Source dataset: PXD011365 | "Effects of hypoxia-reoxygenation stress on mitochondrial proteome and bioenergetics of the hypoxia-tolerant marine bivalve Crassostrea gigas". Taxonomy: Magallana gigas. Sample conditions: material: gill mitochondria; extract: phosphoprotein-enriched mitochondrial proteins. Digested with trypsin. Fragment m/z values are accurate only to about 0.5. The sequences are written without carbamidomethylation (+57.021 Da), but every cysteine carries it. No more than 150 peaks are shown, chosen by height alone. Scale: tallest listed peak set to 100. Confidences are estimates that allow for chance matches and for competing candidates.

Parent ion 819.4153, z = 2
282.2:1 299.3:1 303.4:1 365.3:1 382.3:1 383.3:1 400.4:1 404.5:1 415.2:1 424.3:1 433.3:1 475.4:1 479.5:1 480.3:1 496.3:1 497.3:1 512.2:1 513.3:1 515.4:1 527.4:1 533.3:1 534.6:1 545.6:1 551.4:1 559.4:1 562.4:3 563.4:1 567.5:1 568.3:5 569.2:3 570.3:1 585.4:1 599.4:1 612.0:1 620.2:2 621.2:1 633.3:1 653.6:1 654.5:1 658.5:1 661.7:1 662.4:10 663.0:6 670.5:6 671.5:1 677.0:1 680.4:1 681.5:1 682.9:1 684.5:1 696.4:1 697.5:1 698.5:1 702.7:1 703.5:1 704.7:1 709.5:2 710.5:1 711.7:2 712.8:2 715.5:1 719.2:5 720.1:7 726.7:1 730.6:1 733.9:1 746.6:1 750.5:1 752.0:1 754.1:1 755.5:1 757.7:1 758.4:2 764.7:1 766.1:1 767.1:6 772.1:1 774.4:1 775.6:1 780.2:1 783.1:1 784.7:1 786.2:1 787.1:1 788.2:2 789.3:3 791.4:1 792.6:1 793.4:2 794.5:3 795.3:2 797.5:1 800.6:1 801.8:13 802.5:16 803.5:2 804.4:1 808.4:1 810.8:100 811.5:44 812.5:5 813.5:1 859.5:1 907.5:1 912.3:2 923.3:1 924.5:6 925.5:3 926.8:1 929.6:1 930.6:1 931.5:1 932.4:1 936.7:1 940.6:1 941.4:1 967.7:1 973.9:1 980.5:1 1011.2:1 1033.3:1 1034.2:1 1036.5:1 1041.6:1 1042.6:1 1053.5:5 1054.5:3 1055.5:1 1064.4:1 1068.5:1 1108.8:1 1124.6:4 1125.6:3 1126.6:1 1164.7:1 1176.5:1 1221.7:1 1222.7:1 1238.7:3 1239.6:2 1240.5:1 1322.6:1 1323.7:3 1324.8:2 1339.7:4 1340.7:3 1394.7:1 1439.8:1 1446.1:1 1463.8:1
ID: QAVTNAENTFSATKR (0.99)
Modifications: none
Chemical formula: C68H112N22O25
Intensity explained: 42%
Stretches of unproven order: Q1-A2, N8-T9, S11-R15
Peak annotations: 562.4 y(5), 709.5 y(6), 924.5 y(8), 1053.5 y(9), 1124.6 y(10), 1238.7 y(11), 1339.7 y(12), 670.5 y(12)++, 720.1 y(13)++, 793.4 y(7)-NH3, 568.3 b(6)-NH3, 810.8 parent-H2O++, 563.4 y(5) isotope, 710.5 y(6) isotope, 925.5 y(8) isotope, 1054.5 y(9) isotope, 1239.6 y(11) isotope, 1340.7 y(12) isotope